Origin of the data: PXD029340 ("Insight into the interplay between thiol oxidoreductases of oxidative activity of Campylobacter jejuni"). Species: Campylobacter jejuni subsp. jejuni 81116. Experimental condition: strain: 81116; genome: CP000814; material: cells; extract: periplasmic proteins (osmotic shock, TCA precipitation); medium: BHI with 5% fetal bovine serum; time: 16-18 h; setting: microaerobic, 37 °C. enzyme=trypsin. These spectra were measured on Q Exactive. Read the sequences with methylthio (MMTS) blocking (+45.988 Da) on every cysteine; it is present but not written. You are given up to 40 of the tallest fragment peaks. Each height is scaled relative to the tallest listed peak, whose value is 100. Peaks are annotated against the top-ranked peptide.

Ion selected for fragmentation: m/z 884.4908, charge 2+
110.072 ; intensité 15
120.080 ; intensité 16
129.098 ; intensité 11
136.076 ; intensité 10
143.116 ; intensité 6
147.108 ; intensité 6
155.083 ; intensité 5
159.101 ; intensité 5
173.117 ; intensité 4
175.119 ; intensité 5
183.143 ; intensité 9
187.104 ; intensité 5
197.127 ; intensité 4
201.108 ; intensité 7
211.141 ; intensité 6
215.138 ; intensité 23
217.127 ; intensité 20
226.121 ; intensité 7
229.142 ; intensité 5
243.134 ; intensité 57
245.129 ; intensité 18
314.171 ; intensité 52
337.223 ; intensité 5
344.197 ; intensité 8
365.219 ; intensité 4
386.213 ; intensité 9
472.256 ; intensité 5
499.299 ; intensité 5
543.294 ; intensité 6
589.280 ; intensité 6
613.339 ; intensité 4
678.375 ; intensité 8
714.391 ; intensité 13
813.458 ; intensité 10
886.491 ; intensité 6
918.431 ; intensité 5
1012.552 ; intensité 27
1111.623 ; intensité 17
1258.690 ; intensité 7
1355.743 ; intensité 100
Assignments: 175.119 y1 +R; 386.213 y3 +PN; 499.299 y4 +L; 613.339 y5 +N; 714.391 y6 +T; 813.458 y7 +V; 1012.552 y9 +QA; 1111.623 y10 +V; 1258.690 y11 +F; 1355.743 y12 +P; 678.375 y12++; 243.134 b2 +LE; 314.171 b3 +A; 215.138 a2; 197.127 int. VP; 245.129 int. PF; 344.197 int. VPF; 472.256 int. PFVQ; 543.294 int. PFVQA; 120.080 imm F
Call: LEAVPFVQAVTNLPNR - 0.99
Molecular formula: C80H130N22O23 | Precursor mass error: -0.5 ppm | Explained intensity: 73% | Bond coverage: 12 of 15 | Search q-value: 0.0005 | Measured neutral mass: 1766.967 Da | Residues whose order the peaks leave open: L1-E2, Q8-A9, P14-N15